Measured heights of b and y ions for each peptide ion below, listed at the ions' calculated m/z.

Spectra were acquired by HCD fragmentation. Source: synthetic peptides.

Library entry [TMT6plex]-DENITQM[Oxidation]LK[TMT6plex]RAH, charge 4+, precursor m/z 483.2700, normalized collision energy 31
156.077 <400> <y1>
227.114 <20> <y2>
345.197 <140> <b1>
370.740 <40> <y4^2>
376.888 <10> <y7^3>
383.215 <10> <y3>
410.571 <40> <y8^3>
427.282 <90> <y5^2>
448.266 <20> <y9^3>
474.240 <310> <b2>
500.800 <180> <y6^2>
564.829 <340> <y7^2>
568.655 <10> <b10^3>
588.283 <999> <b3>
592.334 <10> <b11^3>
615.353 <390> <y8^2>
671.895 <20> <y9^2>
701.367 <130> <b4>
793.438 <20> <y11^2>
802.414 <10> <b5>

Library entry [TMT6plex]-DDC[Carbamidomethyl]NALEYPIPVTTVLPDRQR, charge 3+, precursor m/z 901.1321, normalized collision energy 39
175.119 <180> <y1>
230.143 <360> <y3^2>
303.178 <230> <y2>
336.183 <70> <y5^2>
345.197 <110> <b1>
392.725 <50> <y6^2>
442.259 <170> <y7^2>
459.279 <370> <y3>
460.224 <340> <b2>
492.783 <30> <y8^2>
543.307 <60> <y9^2>
592.841 <20> <y10^2>
620.255 <130> <b3>
641.367 <490> <y11^2>
671.358 <90> <y5>
697.909 <10> <y12^2>
734.298 <440> <b4>
746.436 <80> <y13^2>
784.442 <50> <y6>
805.335 <969> <b5>
827.967 <80> <y14^2>
883.511 <30> <y7>
892.489 <10> <y15^2>
918.419 <450> <b6>
949.031 <20> <y16^2>
984.559 <40> <y8>
1041.571 <10> <y18^2>
1047.461 <999> <b7>
1085.606 <40> <y9>
1121.586 <40> <y19^2>
1179.099 <20> <y20^2>
1184.675 <20> <y10>
1210.525 <340> <b8>
1281.727 <130> <y11>
1307.578 <20> <b9>
1420.662 <40> <b10>
1491.864 <20> <y13>

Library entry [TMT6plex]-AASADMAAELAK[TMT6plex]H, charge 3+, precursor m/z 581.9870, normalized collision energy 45
156.077 <250> <y1>
257.171 <20> <y2^2>
292.690 <30> <y3^2>
301.207 <90> <b1>
349.232 <10> <y4^2>
372.244 <100> <b2>
459.276 <120> <b3>
513.335 <120> <y2>
530.314 <110> <b4>
584.372 <100> <y3>
645.341 <999> <b5>
697.456 <40> <y4>
776.381 <210> <b6>
826.498 <20> <y5>
847.418 <100> <b7>
897.536 <10> <y6>
918.455 <40> <b8>
1047.498 <20> <b9>

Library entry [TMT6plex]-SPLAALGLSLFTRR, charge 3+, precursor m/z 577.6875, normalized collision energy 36
166.114 <10> <y2^2>
175.119 <470> <y1>
216.638 <10> <y3^2>
290.172 <40> <y4^2>
317.202 <320> <b1>
331.220 <20> <y2>
346.714 <60> <y5^2>
390.230 <120> <y6^2>
414.255 <20> <b2>
432.268 <50> <y3>
446.772 <70> <y7^2>
475.283 <130> <y8^2>
527.339 <230> <b3>
531.825 <100> <y9^2>
567.343 <60> <y10^2>
579.336 <120> <y4>
598.376 <619> <b4>
602.862 <70> <y11^2>
659.404 <40> <y12^2>
669.413 <999> <b5>
692.420 <80> <y5>
707.930 <539> <y13^2>
778.972 <280> <b13^2>
779.452 <380> <y6>
782.497 <170> <b6>
839.519 <539> <b7>
892.536 <40> <y7>
949.558 <150> <y8>
952.603 <60> <b8>
1039.635 <50> <b9>
1062.642 <40> <y9>
1133.679 <30> <y10>
1204.716 <20> <y11>
1299.787 <10> <b11>
1400.835 <10> <b12>

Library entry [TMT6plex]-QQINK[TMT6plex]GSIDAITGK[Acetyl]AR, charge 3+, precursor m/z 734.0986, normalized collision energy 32
175.119 <190> <y1>
358.229 <190> <b1>
486.287 <110> <b2>
535.840 <160> <b5^2>
564.351 <100> <b6^2>
574.331 <100> <y5>
599.371 <90> <b3>
607.867 <190> <b7^2>
664.409 <170> <b8^2>
687.415 <90> <y6>
713.414 <210> <b4>
721.922 <999> <b9^2>
744.441 <110> <y12^2>
757.441 <270> <b10^2>
758.452 <579> <y7>
801.462 <270> <y13^2>
813.983 <190> <b11^2>
858.004 <170> <y14^2>
864.506 <80> <b12^2>
873.479 <80> <y8>
922.034 <230> <y15^2>
978.070 <90> <b14^2>
986.563 <230> <y9>
1130.616 <80> <y11>

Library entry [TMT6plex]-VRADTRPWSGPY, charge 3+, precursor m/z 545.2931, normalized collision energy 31
182.081 <30> <y1>
243.174 <70> <b2^2>
278.692 <10> <b3^2>
279.134 <490> <y2>
329.239 <10> <b1>
336.155 <100> <y3>
336.206 <999> <b4^2>
386.729 <20> <b5^2>
423.187 <10> <y4>
464.780 <130> <b6^2>
513.306 <30> <b7^2>
606.346 <40> <b8^2>
649.862 <50> <b9^2>
671.404 <100> <b4>
678.373 <549> <b10^2>
706.320 <80> <y6>
862.421 <20> <y7>
963.468 <470> <y8>
1078.495 <10> <y9>
1149.532 <20> <y10>

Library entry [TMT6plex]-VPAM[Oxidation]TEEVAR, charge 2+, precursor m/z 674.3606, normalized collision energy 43
175.119 <529> <y1>
246.156 <100> <y2>
329.239 <999> <b1>
345.224 <250> <y3>
426.291 <30> <b2>
474.267 <190> <y4>
497.328 <100> <b3>
603.310 <290> <y5>
644.364 <30> <b4>
704.357 <100> <y6>
922.430 <10> <y8>
1003.497 <10> <b7>
1019.483 <20> <y9>

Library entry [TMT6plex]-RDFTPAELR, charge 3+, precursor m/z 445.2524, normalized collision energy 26
175.119 <70> <y1>
193.639 <10> <b1^2>
251.153 <180> <b2^2>
288.203 <470> <y2>
293.171 <120> <y5^2>
324.687 <20> <b3^2>
343.695 <20> <y6^2>
375.211 <110> <b4^2>
417.246 <10> <y3>
459.256 <90> <b6^2>
488.283 <40> <y4>
501.298 <10> <b2>
523.777 <999> <b7^2>
580.319 <100> <b8^2>
585.336 <250> <y5>
686.383 <20> <y6>
749.414 <10> <b4>
833.452 <60> <y7>
1046.547 <10> <b7>

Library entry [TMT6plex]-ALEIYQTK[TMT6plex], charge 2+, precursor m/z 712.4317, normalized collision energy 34
301.207 <569> <b1>
376.276 <410> <y1>
414.291 <380> <b2>
477.323 <350> <y2>
543.334 <999> <b3>
605.382 <370> <y3>
656.418 <579> <b4>
768.445 <739> <y4>
819.481 <380> <b5>
881.529 <490> <y5>
947.540 <300> <b6>
1010.572 <320> <y6>
1048.588 <160> <b7>
1123.656 <390> <y7>

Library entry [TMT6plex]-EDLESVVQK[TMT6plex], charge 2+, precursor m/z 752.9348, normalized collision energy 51
359.213 <250> <b1>
376.276 <90> <y1>
474.240 <999> <b2>
504.334 <50> <y2>
587.324 <180> <b3>
603.403 <20> <y3>
716.366 <300> <b4>
803.398 <130> <b5>

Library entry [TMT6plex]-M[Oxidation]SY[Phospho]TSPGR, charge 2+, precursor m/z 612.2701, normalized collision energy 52
175.119 <999> <y1>
232.140 <150> <y2>
259.140 <30> <y5^2>
329.193 <909> <y3>
377.206 <60> <b1>
416.225 <460> <y4>
464.238 <50> <b2>
517.273 <130> <y5>
760.303 <270> <y6>
847.335 <150> <y7>

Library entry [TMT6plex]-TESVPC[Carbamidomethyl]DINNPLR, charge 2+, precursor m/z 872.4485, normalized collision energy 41
175.119 <519> <y1>
288.203 <30> <y2>
331.218 <290> <b1>
385.256 <280> <y3>
460.260 <609> <b2>
499.299 <110> <y4>
547.292 <999> <b3>
613.342 <70> <y5>
646.361 <619> <b4>
726.426 <649> <y6>
743.414 <20> <b5>
841.453 <60> <y7>
903.444 <30> <b6>
1001.483 <50> <y8>
1018.471 <280> <b7>
1098.536 <310> <y9>
1131.555 <20> <b8>
1197.604 <50> <y10>
1245.598 <30> <b9>
1284.636 <90> <y11>
1359.641 <10> <b10>
1413.679 <50> <y12>

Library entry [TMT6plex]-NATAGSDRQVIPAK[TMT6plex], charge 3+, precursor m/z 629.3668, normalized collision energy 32
272.686 <140> <y3^2>
329.228 <20> <y4^2>
344.213 <130> <b1>
376.276 <160> <y1>
415.250 <80> <b2>
447.313 <50> <y2>
501.762 <380> <b8^2>
516.298 <110> <b3>
520.843 <789> <y7^2>
544.366 <999> <y3>
565.791 <100> <b9^2>
578.356 <30> <y8^2>
587.335 <110> <b4>
615.325 <200> <b10^2>
644.357 <50> <b5>
650.383 <70> <y10^2>
657.450 <180> <y4>
671.867 <330> <b11^2>
685.901 <100> <y11^2>
720.394 <30> <b12^2>
731.389 <60> <b6>
736.425 <140> <y12^2>
755.912 <60> <b13^2>
771.944 <230> <y13^2>
846.415 <330> <b7>
884.577 <120> <y6>
1342.728 <50> <b11>

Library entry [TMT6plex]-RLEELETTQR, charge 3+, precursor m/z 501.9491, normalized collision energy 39
175.119 <859> <y1>
193.639 <250> <b1^2>
202.616 <30> <y3^2>
250.181 <30> <b2^2>
253.140 <10> <y4^2>
303.178 <160> <y2>
314.703 <470> <b3^2>
379.224 <709> <b4^2>
386.271 <40> <b1>
404.225 <320> <y3>
435.766 <290> <b5^2>
500.287 <949> <b6^2>
505.273 <999> <y4>
550.811 <470> <b7^2>
601.335 <220> <b8^2>
628.398 <50> <b3>
634.315 <729> <y5>
665.364 <170> <b9^2>
747.400 <360> <y6>
757.441 <100> <b4>
870.525 <40> <b5>
876.442 <160> <y7>
999.567 <60> <b6>
1005.485 <30> <y8>
1100.615 <30> <b7>
1118.569 <40> <y9>